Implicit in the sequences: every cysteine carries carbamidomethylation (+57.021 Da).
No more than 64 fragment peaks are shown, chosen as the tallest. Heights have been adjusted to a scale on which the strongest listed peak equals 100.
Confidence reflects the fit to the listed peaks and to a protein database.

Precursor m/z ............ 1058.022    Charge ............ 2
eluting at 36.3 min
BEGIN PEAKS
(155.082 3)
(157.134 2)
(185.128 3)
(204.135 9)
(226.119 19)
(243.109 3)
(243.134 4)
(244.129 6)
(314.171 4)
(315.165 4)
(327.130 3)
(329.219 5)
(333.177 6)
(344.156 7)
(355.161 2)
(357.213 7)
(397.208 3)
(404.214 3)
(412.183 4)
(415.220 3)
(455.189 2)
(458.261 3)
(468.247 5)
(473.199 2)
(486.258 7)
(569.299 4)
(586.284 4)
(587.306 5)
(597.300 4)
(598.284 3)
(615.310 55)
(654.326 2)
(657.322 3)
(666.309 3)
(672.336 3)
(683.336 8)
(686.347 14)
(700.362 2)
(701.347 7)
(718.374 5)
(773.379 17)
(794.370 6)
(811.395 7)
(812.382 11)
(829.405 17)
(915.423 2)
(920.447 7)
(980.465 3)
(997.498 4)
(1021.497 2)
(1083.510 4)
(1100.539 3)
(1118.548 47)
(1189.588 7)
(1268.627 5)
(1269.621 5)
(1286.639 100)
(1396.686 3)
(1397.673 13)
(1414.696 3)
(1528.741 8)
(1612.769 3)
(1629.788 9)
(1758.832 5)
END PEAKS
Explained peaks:
155.082  b(2)-H2O
157.134  internal AL-CO
185.128  internal AL
204.135  y(2)
226.119  b(3)-H2O
243.109  internal NQ
243.134  internal LE
244.129  b(3)
314.171  internal ALE
315.165  y(3)-H2O
329.219  a(4)
333.177  y(3)
344.156  internal TNQ
357.213  b(4)
404.214  y(4)
412.183  internal PNAE
415.220  internal TALE
458.261  a(5)
468.247  b(5)-H2O
473.199  internal ETNQ
486.258  b(5)
569.299  b(6)-H2O
587.306  b(6)
597.300  y(6)-H2O
598.284  y(6)-NH3
615.310  y(6)
683.336  b(7)-H2O
686.347  y(7)
701.347  b(7)
773.379  y(8)
811.395  b(8)-H2O
812.382  b(8)-NH3
829.405  b(8)
920.447  y(9)
980.465  b(10)-NH3
997.498  b(10)
1021.497  y(10)
1100.539  y(11)-H2O
1118.548  y(11)
1189.588  y(12)
1268.627  y(13)-H2O
1269.621  y(13)-NH3
1286.639  y(13)
1396.686  y(14)-H2O
1397.673  y(14)-NH3
1414.696  y(14)
1528.741  y(15)
1612.769  y(16)-NH3
1629.788  y(16)
1758.832  y(17)
Ranking:
- ATALETNQPAPTFSAPNAEGK	very strong
Modified residues: none; Molecular formula: C91H143N25O33; Monoisotopic mass: 2114.0280 Da; Share of listed intensity explained: 92%; Bonds covered: 16 of 20; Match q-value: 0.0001; From protein: thioredoxin-dependent peroxiredoxin (bcp, P72697); Position in protein: 2-22; Species: Synechocystis sp.; Residues whose order the peaks leave open: A1-A3, P16-N17, G20-K21

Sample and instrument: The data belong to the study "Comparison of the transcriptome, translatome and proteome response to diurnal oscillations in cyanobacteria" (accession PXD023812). This one is from Synechocystis sp. PCC 6803 substr. GT-I. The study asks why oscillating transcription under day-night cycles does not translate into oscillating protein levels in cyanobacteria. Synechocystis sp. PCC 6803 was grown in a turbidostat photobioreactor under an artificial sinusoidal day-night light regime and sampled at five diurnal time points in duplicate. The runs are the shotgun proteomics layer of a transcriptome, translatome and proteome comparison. Sample conditions: strain: PCC 6803 substrain GT-I; material: cells; medium: BG-11; setting: turbidostat photobioreactor, artificial day-night light regime, 7% CO2. Protease: trypsin. Spectra were recorded on Q Exactive HF using HCD fragmentation.